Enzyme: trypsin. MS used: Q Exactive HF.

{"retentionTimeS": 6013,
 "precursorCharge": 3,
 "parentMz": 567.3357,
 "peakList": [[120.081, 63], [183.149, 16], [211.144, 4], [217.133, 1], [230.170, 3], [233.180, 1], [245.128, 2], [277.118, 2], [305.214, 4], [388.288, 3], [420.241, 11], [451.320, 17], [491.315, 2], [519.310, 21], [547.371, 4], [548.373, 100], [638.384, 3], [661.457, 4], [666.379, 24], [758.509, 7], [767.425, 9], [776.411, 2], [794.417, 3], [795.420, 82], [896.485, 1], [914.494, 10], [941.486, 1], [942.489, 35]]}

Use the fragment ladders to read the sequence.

The precursor at m/z 567.3357, charge 3+, has a neutral mass of 1698.985 Da.

Series: y; read from: C-terminus; start: water plus a proton (19.018):
y1 451.320: +432.302 = K(+304.21)
y2 548.373: +97.053 = P
y3 661.457: +113.084 = L/I
y4 758.509: +97.052 = P
From the final y ion to the full peptide (MH+): 941.48 = unidentified residues

Stepping through the b ions from the N-terminus, beginning from a proton (1.007):
b1 420.241: +419.234 = D with the terminal +304.21
b2 519.310: +99.069 = V
b3 666.379: +147.069 = F
b4 795.420: +129.041 = E
b5 942.489: +147.069 = F

The spectrum is assigned to [+304.2071]-DVFEFPLPK[+304.2071], calculated mass 1698.984 Da. The masses do not tell L from I, so that choice is not read from the ladders.

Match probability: 0.99
Fragment assignments: immonium F (120.081), internal PL-CO (183.149), internal PL (211.144), internal FP-CO (217.133), internal FP (245.128), internal FE (277.118), cleaved tag (305.214), b1 (420.241), y1 (451.320), a2 (491.315), b2 (519.310), y2 (548.373), a3 (638.384), y3 (661.457), b3 (666.379), y4 (758.509), a4 (767.425), b4 (795.420), a5 (914.494), b5 (942.489)